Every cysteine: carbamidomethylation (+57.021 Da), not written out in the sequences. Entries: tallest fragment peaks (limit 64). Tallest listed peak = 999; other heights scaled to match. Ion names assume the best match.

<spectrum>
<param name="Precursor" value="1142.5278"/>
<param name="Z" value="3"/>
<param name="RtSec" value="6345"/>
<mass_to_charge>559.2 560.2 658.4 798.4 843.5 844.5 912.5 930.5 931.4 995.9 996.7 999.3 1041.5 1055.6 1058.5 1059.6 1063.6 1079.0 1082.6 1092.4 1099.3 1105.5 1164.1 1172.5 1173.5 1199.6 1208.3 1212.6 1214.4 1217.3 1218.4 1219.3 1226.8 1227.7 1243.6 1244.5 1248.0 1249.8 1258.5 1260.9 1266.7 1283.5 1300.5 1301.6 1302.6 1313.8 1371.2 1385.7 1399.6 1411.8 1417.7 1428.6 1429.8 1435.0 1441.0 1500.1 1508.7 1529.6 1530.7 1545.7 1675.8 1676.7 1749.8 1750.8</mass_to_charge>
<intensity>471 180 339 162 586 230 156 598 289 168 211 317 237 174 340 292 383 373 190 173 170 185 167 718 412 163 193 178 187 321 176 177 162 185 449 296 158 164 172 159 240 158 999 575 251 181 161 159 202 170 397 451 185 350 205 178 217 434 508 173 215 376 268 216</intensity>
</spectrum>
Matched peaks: 1300.5 (y13) | 1172.5 (y11) | 930.5 (y9) | 843.5 (y8) | 1301.6 (y13 13C) | 1530.7 (y15 13C) | 559.2 (y5) | 1428.6 (y14) | 1243.6 (y12) | 1529.6 (y15) | 1173.5 (y11 13C) | 1417.7 (b13) | 1063.6 (b19(2+)) | 1676.7 (b15) | 1058.5 (y10) | 658.4 (y6) | 1217.3 (b11) | 999.3 (b9 or b18(2+)) | 1244.5 (y12 13C) | 931.4 (y9 13C) | 1749.8 (y17) | 1041.5 (y10-NH3) | 844.5 (y8 13C) | 1750.8 (y17 13C) | 1675.8 (y16-NH3) | 1399.6 (b13-H2O) | 1214.4 (y23(2+)) | 560.2 (y5 13C) | 1218.4 (b11 13C) | 1092.4 (b20(2+)) | 1545.7 (b14) | 798.4 (b7) | 912.5 (y9-H2O or b8)
Proposed peptides:
#1 LGTDK[Label:13C(6)15N(2)]CDNSSMSLQMGYTQGANQSGQVFGLGR[Label:13C(6)15N(4)], probability 99%
Error: +1.5 ppm | Intensity explained: 66% | Bond coverage: 16 of 31 | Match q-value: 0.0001 | Neutral mass: 3424.562 Da | Order taken from the database: L1-D7, N8-S9, S10-M11, S12-L13, G16-Y17, G25-Q26, F28-R32

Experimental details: Sample from Homo sapiens. Sample conditions: strain: RPE-1; material: cell lysate; extract: GFP nanotrap immunoprecipitation; silac channels: GFP (light), GFP-SNX3 (medium), GFP-SNX12 (heavy). Proteins were subjected to digestion with trypsin. The spectra come from LTQ Orbitrap Velos, and fragmentation was by CID. Expect fragment mass errors of up to 0.5 m/z.